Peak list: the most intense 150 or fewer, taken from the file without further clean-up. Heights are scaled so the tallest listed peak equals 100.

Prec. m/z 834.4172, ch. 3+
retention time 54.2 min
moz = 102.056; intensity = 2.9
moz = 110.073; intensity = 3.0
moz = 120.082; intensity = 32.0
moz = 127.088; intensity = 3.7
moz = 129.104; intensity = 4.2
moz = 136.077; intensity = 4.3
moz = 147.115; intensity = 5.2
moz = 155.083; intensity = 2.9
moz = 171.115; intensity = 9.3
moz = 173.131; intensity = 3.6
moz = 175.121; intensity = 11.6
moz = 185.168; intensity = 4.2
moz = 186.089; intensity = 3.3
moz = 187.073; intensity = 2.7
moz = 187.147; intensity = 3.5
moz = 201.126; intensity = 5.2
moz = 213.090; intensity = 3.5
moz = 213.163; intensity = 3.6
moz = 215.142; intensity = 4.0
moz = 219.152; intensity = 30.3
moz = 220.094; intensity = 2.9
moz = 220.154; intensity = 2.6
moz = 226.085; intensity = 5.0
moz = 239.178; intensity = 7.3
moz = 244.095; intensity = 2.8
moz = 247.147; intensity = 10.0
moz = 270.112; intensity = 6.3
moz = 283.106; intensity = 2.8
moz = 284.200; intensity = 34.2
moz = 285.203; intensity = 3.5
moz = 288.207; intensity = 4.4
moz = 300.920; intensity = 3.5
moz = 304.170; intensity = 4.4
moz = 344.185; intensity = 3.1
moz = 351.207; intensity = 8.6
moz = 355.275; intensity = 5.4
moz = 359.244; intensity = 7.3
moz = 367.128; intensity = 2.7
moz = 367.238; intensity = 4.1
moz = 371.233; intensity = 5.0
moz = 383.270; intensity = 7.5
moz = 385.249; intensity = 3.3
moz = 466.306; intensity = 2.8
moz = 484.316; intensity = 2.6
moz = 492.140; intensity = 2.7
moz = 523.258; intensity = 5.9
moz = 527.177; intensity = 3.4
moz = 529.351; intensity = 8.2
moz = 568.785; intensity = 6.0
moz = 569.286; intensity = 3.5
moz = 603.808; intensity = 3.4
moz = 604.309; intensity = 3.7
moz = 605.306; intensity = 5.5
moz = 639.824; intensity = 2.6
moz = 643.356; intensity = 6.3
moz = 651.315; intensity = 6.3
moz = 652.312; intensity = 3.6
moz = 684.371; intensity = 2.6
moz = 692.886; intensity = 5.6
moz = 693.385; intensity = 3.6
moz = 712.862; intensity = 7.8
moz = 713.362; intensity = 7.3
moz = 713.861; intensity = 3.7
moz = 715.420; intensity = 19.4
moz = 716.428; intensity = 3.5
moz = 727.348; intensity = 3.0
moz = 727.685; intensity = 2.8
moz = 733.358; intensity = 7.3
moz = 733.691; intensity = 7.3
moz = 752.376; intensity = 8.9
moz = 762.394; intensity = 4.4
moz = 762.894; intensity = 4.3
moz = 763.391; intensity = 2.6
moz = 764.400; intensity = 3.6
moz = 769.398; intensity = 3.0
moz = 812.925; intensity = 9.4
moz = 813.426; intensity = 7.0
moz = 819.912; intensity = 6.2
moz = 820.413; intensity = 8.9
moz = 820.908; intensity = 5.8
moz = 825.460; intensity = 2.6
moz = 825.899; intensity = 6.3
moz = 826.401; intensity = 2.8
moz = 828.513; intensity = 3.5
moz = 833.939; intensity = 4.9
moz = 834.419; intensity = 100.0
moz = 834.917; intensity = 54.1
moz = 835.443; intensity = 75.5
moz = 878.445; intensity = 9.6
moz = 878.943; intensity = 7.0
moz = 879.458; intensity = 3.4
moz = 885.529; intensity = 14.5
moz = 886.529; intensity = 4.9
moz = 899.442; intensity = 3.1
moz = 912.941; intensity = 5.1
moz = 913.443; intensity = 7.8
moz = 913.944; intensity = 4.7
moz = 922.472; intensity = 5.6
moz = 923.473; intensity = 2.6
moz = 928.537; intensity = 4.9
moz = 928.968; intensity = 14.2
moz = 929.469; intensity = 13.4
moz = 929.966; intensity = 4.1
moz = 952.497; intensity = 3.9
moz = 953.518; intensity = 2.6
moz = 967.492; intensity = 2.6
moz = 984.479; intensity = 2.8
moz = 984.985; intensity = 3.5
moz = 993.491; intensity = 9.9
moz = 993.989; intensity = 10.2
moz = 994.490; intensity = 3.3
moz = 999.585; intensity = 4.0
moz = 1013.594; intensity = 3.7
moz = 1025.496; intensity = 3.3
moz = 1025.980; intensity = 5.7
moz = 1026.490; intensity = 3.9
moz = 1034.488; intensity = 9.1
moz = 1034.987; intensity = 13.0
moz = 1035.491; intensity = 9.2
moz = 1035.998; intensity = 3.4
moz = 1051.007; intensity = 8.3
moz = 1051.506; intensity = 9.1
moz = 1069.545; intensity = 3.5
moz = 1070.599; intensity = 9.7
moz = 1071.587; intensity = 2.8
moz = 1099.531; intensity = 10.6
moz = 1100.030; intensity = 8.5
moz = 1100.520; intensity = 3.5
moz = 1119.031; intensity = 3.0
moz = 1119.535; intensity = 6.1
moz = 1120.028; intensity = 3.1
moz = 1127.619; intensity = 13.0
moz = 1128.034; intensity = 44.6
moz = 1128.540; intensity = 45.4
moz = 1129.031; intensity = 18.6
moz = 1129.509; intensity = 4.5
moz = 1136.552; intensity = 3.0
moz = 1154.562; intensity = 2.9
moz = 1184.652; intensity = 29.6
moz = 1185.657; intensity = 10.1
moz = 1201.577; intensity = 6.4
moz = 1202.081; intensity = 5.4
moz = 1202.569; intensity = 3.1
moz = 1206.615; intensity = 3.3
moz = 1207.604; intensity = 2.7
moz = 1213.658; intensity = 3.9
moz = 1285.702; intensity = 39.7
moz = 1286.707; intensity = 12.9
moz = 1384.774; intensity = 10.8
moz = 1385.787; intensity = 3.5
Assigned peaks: {"175.12": "y1", "605.31": "y5", "752.38": "y6", "952.50": "y8", "878.45": "y14²⁺", "928.97": "y15²⁺", "993.49": "y16²⁺", "1051.01": "y17²⁺", "1099.53": "y18²⁺", "733.36": "y18³⁺", "1128.03": "y19²⁺", "1201.58": "y20²⁺", "247.15": "b2", "304.17": "b3", "984.48": "y16-H2O²⁺", "1119.03": "y19-H2O²⁺", "1119.54": "y19-NH3²⁺", "219.15": "a2", "270.11": "internal GPD", "102.06": "E immonium", "120.08": "F immonium", "220.15": "a2 M+1", "733.69": "y18³⁺ M+1", "878.94": "y14²⁺ M+1", "929.47": "y15²⁺ M+1", "929.97": "y15²⁺ M+2", "984.99": "y16-H2O²⁺ M+1", "993.99": "y16²⁺ M+1", "994.49": "y16²⁺ M+2", "1051.51": "y17²⁺ M+1", "1100.03": "y18²⁺ M+1", "1120.03": "y19-NH3²⁺ M+1", "1128.54": "y19²⁺ M+1", "1202.08": "y20²⁺ M+1"}
Peptide call: VFGPDETM[Oxidation]SNRLWSLFNTTNR
Probability: 0.45
Runners-up: VFGPDETMSNRLW[Oxidation]SLFNTTNR, probability 0.45
Apparently also in the isolation window: VAIVTGGGQGIGEGIALR/2 at m/z 834.49, with b2 171.12, b3 284.20, y2 288.21, y3 359.24, b4 383.27, b5 484.32, y5 529.35, y7 715.42, y9 885.53, y13 1184.65, y14 1285.70, y15 1384.77

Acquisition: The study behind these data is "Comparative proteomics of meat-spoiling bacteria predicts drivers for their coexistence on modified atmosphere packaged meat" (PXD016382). Recorded for this sample: material: bacterial cells; medium: meat simulation medium; time: exponential growth phase. The peptides result from digestion with trypsin. Spectra were recorded on Q Exactive HF-X using HCD fragmentation.